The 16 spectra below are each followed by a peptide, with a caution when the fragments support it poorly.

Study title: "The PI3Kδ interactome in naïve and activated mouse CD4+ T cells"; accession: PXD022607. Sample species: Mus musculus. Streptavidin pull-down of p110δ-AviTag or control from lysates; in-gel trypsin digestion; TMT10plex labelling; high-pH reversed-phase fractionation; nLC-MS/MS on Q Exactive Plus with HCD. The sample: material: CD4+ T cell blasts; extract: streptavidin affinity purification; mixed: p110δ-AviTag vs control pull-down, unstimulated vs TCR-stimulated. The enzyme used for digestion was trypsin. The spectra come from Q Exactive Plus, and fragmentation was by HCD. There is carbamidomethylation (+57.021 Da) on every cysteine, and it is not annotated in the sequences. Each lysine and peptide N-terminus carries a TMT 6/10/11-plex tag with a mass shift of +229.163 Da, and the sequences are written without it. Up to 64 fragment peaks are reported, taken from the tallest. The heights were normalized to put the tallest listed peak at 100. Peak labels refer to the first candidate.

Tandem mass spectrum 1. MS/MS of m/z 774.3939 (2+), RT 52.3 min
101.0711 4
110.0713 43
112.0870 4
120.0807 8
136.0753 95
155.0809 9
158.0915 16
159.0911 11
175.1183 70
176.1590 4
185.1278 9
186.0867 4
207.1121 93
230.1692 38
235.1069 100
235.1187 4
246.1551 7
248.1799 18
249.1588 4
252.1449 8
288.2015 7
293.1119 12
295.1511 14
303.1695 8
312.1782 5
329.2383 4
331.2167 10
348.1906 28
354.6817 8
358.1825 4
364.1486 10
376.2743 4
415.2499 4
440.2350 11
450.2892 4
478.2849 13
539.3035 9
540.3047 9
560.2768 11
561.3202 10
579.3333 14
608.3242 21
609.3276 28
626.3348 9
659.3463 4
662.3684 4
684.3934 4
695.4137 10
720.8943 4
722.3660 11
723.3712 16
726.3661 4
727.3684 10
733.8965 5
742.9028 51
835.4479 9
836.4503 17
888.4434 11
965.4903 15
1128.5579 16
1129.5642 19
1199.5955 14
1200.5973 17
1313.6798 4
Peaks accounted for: none made
Best hit: unidentified
Precursor neutral mass: 1546.773 Da

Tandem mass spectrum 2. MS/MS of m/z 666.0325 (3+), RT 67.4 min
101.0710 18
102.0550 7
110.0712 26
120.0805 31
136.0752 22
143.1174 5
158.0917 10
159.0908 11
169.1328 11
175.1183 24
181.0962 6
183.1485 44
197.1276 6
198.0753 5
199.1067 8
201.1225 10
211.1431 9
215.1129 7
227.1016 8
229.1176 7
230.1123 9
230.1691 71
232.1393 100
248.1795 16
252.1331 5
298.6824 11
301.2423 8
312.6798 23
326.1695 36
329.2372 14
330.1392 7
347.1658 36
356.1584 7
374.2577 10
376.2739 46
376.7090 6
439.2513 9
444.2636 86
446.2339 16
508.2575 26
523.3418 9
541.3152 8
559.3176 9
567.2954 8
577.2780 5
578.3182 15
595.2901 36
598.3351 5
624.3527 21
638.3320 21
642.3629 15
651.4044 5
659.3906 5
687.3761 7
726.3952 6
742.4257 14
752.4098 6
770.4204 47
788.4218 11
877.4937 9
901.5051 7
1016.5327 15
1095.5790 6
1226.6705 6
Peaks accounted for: none made
Best hit: no reliable match
Precursor neutral mass: 1995.076 Da

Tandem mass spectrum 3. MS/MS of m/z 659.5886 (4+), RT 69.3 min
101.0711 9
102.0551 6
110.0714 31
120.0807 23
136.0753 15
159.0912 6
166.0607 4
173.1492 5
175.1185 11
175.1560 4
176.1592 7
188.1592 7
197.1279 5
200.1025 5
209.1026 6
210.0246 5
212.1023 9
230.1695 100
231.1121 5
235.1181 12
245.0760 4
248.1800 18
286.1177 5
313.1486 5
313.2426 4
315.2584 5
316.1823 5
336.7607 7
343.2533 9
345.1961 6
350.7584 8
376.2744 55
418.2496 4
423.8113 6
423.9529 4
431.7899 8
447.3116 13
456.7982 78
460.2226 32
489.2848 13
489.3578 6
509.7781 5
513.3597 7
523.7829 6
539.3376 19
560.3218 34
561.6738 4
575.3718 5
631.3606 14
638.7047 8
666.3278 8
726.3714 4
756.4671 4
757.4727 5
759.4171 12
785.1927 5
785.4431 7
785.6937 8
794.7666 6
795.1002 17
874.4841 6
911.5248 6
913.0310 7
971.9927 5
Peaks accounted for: 101.07 (Imm-Q), 102.06 (Imm-E), 110.07 (Imm-H), 230.17 (intact tag), 376.27 (y(1)), 418.25 (b(2)), 447.31 (y(2)), 489.28 (b(3)), 560.32 (b(4)), 575.37 (y(3)), 631.36 (b(5)), 759.42 (b(6)), 874.48 (y(6)-CH4SO)
Best hit: TSAAAQLDELM[+15.9949]AHLSEM[+15.9949]QAK
ID confidence: 90%
Lower-ranked matches: -
Molecular formula: C105[13C]8H189N27[15N]2O38S2 | Intensity explained: 39% | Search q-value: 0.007 | Precursor neutral mass: 2634.325 Da

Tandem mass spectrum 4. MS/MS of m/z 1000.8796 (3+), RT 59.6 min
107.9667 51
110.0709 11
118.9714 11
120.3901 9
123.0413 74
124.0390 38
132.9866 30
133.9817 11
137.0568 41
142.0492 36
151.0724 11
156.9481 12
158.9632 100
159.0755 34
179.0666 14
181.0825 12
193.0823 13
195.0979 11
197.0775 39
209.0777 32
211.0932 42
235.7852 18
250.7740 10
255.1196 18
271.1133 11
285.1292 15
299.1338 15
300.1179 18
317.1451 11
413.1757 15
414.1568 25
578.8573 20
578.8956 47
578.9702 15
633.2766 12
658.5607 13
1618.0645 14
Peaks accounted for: none made
Best hit: no reliable match
Precursor neutral mass: 2999.617 Da

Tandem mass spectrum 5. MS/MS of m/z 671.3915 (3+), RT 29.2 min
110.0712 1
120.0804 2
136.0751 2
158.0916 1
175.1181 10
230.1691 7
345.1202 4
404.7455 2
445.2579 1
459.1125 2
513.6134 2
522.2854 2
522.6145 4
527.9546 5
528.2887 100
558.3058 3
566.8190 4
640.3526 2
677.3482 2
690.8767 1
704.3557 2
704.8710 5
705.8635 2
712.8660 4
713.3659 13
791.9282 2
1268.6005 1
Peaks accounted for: none made
Best hit: no reliable match
Precursor neutral mass: 2011.153 Da

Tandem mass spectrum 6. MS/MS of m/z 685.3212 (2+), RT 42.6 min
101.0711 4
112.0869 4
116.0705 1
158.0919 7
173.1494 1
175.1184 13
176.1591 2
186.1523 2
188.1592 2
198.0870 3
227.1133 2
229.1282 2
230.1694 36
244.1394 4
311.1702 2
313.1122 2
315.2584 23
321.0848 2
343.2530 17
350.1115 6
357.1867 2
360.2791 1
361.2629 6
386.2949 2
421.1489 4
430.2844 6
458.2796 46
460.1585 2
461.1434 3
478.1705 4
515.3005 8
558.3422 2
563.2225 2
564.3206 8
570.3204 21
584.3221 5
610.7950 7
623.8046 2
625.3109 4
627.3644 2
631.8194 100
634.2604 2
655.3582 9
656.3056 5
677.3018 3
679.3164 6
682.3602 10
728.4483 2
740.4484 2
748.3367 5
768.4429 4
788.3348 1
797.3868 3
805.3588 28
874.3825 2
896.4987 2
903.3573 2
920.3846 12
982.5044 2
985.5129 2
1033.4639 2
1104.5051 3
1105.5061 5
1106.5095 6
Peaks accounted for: none made
Best hit: unidentified
Precursor neutral mass: 1368.628 Da

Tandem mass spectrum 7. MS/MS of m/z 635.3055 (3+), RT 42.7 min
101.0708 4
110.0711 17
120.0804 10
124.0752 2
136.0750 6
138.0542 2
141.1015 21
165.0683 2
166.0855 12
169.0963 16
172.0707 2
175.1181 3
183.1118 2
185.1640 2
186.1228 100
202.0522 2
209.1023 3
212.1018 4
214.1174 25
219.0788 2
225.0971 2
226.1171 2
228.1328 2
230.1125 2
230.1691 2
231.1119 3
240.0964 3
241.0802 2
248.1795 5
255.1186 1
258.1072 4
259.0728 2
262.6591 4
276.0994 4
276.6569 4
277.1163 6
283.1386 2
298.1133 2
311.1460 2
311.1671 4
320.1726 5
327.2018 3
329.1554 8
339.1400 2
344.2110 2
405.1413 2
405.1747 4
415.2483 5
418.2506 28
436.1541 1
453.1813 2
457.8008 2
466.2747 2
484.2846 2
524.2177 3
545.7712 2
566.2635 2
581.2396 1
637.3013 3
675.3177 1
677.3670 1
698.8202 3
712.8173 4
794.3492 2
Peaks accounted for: none made
Best hit: not identified
Precursor neutral mass: 1902.895 Da

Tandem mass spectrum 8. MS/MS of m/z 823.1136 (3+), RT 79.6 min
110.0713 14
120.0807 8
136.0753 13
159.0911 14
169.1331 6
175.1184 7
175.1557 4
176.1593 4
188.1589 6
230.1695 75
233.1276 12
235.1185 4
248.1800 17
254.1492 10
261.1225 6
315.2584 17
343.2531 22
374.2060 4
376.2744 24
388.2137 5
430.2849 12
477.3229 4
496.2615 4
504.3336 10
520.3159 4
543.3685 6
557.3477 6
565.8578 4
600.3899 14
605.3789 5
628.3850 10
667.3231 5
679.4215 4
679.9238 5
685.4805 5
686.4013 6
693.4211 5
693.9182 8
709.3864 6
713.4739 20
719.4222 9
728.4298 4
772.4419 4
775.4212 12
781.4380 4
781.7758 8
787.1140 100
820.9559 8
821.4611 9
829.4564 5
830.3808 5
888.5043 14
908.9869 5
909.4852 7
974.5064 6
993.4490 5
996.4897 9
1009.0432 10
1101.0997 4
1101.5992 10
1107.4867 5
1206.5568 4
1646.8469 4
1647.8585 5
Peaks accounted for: none made
Best hit: no reliable match
Precursor neutral mass: 2466.319 Da

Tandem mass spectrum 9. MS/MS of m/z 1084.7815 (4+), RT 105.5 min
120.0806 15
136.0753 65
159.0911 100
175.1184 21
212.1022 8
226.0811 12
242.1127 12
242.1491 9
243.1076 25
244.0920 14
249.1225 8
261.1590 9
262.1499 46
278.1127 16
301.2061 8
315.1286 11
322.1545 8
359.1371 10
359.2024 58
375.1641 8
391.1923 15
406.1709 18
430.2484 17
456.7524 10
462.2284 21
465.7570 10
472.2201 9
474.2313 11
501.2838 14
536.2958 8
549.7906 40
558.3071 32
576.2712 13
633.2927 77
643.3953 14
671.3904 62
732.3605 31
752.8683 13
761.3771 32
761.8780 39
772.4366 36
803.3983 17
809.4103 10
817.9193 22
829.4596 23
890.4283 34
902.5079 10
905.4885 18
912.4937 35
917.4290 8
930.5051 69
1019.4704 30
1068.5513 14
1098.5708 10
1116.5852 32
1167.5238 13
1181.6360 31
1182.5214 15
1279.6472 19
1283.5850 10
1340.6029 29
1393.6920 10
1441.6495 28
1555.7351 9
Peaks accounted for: none made
Best hit: no reliable match
Precursor neutral mass: 4335.097 Da

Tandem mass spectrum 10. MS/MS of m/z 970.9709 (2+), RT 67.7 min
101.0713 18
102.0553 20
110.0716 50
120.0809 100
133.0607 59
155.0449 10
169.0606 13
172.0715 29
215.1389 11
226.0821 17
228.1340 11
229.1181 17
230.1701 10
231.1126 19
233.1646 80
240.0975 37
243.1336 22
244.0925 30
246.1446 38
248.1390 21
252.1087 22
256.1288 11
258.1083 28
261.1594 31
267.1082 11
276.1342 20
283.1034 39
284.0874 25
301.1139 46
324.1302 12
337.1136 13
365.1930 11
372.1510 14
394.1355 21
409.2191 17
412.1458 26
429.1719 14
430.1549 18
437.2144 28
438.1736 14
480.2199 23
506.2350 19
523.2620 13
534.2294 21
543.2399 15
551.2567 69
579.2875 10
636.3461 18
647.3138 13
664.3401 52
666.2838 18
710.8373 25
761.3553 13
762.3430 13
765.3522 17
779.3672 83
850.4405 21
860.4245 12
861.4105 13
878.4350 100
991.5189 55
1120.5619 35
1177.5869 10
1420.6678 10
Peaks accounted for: none made
Best hit: not identified
Precursor neutral mass: 1939.927 Da

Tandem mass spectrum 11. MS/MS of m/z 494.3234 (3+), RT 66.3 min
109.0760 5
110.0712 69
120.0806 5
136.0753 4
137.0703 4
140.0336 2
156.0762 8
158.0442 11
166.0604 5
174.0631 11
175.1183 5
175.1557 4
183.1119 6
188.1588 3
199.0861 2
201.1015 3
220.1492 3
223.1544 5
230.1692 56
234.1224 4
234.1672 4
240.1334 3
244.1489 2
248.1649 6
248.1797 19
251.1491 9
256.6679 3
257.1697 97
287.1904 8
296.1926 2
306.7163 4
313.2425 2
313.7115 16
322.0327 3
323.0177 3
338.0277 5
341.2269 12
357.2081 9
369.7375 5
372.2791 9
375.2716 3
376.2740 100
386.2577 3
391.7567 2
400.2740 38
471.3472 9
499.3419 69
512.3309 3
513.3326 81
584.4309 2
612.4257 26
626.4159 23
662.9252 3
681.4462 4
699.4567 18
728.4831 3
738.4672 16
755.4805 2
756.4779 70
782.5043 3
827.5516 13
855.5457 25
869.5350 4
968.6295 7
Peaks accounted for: 175.12 (y(1)), 230.17 (intact tag), 287.19 (b(1)), 372.28 (a(2)), 400.27 (b(2)), 471.35 (a(3)), 499.34 (b(3)), 584.43 (a(4)), 612.43 (b(4)), 869.54 (y(7))
Best hit: GLVLRSRVVPR
ID confidence: 60%
Lower-ranked matches: GLVLSRRVVPR (prob. 5%); other (prob. 35%)
Precursor neutral mass: 1479.948 Da

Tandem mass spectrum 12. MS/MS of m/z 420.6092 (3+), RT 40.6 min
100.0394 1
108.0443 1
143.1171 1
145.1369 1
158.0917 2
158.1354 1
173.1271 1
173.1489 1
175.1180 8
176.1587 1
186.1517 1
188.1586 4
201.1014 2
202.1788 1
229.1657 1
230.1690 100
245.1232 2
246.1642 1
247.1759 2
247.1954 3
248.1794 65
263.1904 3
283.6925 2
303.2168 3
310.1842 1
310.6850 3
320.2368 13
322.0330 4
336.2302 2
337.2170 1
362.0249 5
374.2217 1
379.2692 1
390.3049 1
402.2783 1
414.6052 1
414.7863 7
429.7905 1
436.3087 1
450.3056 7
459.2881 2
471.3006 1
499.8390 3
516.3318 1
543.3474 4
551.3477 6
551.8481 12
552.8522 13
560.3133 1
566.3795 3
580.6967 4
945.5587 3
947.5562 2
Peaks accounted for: 158.09 (y(1)-NH3), 175.12 (y(1)), 230.17 (intact tag), 245.12 (y(2)-NH3), 379.27 (b(3)^2), 414.61 (precursor-H2O^3), 414.79 (b(4)^2), 450.31 (b(5)^2), 459.29 (y(7)^2), 499.84 (b(6)^2), 560.31 (y(6))
Best hit: LKGAAVSR
ID confidence: 90%
Lower-ranked matches: -
Molecular formula: C50[13C]8H104N14[15N]2O14 | Intensity explained: 42% | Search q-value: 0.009 | Precursor neutral mass: 1258.806 Da

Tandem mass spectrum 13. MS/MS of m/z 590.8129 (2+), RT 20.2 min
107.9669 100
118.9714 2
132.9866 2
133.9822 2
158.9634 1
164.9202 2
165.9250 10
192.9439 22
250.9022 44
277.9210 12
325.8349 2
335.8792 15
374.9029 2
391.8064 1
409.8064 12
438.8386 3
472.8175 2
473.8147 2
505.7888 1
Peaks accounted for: none made
Best hit: unidentified
Precursor neutral mass: 1179.611 Da

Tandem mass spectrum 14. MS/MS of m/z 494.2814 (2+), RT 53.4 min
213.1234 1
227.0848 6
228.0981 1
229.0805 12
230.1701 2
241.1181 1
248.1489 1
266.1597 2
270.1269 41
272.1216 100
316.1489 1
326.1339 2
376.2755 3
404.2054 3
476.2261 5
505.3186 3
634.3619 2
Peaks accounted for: none made
Best hit: no reliable match
Precursor neutral mass: 986.548 Da

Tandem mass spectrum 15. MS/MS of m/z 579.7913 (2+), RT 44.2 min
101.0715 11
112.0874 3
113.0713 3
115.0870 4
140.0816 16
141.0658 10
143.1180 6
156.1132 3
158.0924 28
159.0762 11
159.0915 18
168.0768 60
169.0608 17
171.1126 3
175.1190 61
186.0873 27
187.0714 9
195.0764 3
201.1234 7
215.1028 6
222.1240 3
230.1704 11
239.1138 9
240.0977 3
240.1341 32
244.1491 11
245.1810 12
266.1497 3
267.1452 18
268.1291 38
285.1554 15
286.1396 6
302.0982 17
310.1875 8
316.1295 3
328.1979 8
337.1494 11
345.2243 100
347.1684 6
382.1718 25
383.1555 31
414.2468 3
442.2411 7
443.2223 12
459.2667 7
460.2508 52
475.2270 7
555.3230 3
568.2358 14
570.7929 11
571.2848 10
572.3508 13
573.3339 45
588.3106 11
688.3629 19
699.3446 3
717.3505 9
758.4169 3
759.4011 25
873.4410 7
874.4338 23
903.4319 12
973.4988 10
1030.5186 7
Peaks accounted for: none made
Best hit: unassigned
Precursor neutral mass: 1157.568 Da

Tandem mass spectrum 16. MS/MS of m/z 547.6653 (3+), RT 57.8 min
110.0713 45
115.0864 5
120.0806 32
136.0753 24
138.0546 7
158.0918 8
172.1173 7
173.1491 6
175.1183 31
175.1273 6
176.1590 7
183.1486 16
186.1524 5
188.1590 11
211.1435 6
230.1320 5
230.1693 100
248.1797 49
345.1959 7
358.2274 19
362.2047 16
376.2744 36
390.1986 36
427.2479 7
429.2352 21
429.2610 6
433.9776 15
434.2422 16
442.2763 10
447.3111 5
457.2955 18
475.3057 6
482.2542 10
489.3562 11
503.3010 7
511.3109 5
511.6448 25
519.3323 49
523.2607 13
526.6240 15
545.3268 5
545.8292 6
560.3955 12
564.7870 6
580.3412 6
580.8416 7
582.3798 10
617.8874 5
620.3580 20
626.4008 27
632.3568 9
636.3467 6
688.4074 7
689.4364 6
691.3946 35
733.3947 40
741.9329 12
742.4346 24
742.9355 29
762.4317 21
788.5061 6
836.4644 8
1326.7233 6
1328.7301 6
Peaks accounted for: 230.17 (intact tag), 362.20 (a(1)), 376.27 (y(1)), 390.20 (b(1)), 427.25 (b(5)^2), 489.36 (y(2)), 560.40 (y(3)), 617.89 (y(9)-NH3^2), 626.40 (y(9)^2), 689.44 (y(4)), 788.51 (y(5)), 836.46 (b(5)-NH3)
Best hit: CPPLRVEALK
ID confidence: 90%
Lower-ranked matches: -
Molecular formula: C68[13C]8H131N17[15N]2O18S | Intensity explained: 26% | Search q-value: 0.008 | Precursor neutral mass: 1639.974 Da